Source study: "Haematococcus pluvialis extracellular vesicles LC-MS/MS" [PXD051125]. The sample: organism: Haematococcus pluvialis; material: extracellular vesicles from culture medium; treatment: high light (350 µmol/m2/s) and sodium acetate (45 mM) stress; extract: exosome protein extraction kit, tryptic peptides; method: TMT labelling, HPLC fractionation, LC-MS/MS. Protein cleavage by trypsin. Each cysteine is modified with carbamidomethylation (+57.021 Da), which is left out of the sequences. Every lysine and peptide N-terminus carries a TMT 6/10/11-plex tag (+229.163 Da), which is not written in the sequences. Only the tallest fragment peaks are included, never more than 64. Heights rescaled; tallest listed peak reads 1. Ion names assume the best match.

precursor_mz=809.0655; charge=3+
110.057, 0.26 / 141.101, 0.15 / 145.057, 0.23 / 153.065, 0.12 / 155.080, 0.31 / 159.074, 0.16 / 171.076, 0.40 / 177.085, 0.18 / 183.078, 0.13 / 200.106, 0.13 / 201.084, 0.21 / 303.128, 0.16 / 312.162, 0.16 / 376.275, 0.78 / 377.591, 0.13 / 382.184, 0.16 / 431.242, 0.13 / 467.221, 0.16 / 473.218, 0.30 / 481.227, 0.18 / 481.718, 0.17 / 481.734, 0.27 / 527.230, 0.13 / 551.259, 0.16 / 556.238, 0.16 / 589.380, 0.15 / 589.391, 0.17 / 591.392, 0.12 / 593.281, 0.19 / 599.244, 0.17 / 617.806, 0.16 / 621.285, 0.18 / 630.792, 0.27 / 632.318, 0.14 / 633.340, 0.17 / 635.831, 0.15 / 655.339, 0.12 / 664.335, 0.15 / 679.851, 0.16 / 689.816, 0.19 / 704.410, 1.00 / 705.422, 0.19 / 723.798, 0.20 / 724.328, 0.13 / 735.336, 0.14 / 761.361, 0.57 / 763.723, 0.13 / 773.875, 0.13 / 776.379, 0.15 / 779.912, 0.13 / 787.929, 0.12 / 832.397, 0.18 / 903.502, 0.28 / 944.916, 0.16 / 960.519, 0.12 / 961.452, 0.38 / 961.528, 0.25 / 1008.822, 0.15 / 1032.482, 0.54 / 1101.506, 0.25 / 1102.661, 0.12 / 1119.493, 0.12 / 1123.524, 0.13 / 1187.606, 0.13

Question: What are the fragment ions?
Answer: {"int. GTSG": 303.128, "y1": 376.275, "y3": 589.391, "b4": 632.318, "y4": 704.410, "b5": 761.361, "b6": 832.397, "y6": 903.502, "y7": 960.519, "b7": 961.452, "b8": 1032.482, "b9-H2O": 1101.506, "b9": 1119.493, "y10-H2O": 1187.606}

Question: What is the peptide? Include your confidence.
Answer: MAAEEAEASTGTSGAQDNVK
Confidence: almost certain
Next best: none in contention

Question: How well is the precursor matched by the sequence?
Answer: Theory gives m/z 809.0688; the error is then -4.0 ppm.